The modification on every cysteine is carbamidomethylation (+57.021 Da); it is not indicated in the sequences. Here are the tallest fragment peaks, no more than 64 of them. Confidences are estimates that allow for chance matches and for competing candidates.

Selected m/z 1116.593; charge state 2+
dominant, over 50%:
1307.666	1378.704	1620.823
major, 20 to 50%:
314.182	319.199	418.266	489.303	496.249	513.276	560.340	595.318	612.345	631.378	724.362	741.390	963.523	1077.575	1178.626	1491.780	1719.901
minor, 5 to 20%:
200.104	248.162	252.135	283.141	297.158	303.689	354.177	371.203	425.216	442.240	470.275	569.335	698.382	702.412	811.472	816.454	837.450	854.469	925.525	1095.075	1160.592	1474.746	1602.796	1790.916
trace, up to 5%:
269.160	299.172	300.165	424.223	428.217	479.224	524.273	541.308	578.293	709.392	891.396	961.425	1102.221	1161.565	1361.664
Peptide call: AAK(carb)QAVEIAETNFNAAAAVATK
P(correct): 0.90
Modified residues: carbamylation on K3 | Chemical formula: C96H158N28O33 | Monoisotopic mass: 2231.1546 Da | Measured neutral mass: 2231.171 Da
Explained peaks: internal QA at 200.104; y(2) at 248.162; b(3)-NH3 at 297.158; internal QAV at 299.172; internal K(carb)Q at 300.165; b(3) at 314.182; y(3) at 319.199; internal AK(carb)Q at 371.203; y(4) at 418.266; b(4)-H2O at 424.223; b(4)-NH3 at 425.216; internal QAVE at 428.217; b(4) at 442.240; internal K(carb)QAV at 470.275; y(5) at 489.303; b(5)-NH3 at 496.249; b(5) at 513.276; y(6) at 560.340; b(11)^2+ at 578.293; b(6)-NH3 at 595.318; b(6) at 612.345; y(7) at 631.378; y(8) at 702.412; b(7)-NH3 at 724.362; b(7) at 741.390; y(9) at 816.454; b(8)-NH3 at 837.450; b(8) at 854.469; b(9) at 925.525; y(10) at 963.523; y(11) at 1077.575; y(12)-H2O at 1160.592; y(12) at 1178.626; y(13) at 1307.666; y(14)-NH3 at 1361.664; y(14) at 1378.704; y(15)-NH3 at 1474.746; y(15) at 1491.780; y(16)-H2O at 1602.796; y(16) at 1620.823; y(17) at 1719.901; y(18) at 1790.916

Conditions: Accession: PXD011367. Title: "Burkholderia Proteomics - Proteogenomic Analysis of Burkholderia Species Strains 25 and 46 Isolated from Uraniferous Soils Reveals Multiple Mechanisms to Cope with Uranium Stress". Organism(s): Burkholderia sp. H5.7(2011). Sample details: strain: SRS-46; genome: SAMN08567954; material: cells; treatment: uranyl nitrate; dose: 1000 µM uranium; time: 1 day; medium: 4 M medium with 0.04% yeast extract. The peptides result from digestion with trypsin. Spectra from Q Exactive.